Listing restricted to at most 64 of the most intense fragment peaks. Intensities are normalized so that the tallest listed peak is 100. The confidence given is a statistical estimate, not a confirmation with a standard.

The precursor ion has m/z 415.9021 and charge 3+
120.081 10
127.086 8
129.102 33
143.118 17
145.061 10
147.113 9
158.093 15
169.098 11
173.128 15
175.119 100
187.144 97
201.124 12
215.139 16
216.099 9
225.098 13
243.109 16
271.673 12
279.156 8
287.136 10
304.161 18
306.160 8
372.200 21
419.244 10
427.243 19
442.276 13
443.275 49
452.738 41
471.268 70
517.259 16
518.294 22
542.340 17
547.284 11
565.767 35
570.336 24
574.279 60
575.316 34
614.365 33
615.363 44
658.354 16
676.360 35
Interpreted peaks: 175.119 y(1) +R, 304.161 y(2) +E, 518.294 y(4) +TL, 575.316 y(5) +G, 676.360 y(6) +T, 372.200 b(4), 471.268 b(5) +V, 570.336 b(6) +V, 158.093 y(1)-NH3, 287.136 y(2)-NH3, 279.156 y(5)-H2O²⁺, 658.354 y(6)-H2O, 443.275 a(5), 542.340 a(6)
ID: GRGTVVTGTLER - 99%
Modifications: none
Elemental formula: C51H92N18O18
Share of listed intensity explained: 43%
Cleavages seen: 7 of 11
Peptide ends: one end was not made by the enzyme
Order not shown by the fragments: G1-T4, T9-L10

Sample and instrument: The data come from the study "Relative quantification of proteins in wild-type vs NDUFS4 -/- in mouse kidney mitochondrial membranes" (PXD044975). Species of origin: Mus musculus. Digestion: trypsin. The spectra come from Q Exactive HF, and fragmentation was by HCD.